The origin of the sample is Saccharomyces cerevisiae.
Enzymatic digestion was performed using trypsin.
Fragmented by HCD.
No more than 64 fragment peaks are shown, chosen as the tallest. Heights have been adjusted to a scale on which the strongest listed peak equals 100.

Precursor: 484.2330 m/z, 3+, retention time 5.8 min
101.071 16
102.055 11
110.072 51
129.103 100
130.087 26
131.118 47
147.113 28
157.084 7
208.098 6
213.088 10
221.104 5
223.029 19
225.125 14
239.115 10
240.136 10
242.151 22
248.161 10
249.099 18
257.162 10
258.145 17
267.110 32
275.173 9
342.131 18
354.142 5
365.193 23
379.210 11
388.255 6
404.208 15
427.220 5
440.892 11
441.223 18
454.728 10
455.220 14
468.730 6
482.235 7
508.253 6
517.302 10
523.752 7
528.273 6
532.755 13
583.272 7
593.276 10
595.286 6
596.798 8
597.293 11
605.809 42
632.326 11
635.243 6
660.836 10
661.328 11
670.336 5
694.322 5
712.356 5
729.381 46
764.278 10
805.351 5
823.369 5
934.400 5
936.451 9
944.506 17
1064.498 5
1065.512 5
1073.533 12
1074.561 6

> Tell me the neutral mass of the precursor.
1449.677 Da, calculated as (m/z − 1.00728) × 3.

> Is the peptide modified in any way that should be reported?
Yes. Modification list: ammonia loss on Q1.

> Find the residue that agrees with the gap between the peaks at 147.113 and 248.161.
Gap 101.048: threonine (T), residue mass 101.048.

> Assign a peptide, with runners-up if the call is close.
Q(-nh3)EEHQEPVKDTK
Confidence in the match: 85%
Lower-ranked matches: other, probability 15%

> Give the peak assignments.
101.071 [imm(Q)] | 102.055 [imm(E)] | 110.072 [imm(H)] | 129.103 [y(1)-H2O] | 130.087 [y(1)-NH3] | 147.113 [y(1)] | 213.088 [a(2)] | 248.161 [y(2)] | 342.131 [a(3)] | 404.208 [y(10)^3] | 596.798 [y(10)-H2O^2] | 597.293 [y(10)-NH3^2] | 605.809 [y(10)^2] | 635.243 [b(5)] | 661.328 [y(11)-H2O^2] | 670.336 [y(11)^2] | 764.278 [b(6)] | 944.506 [y(8)]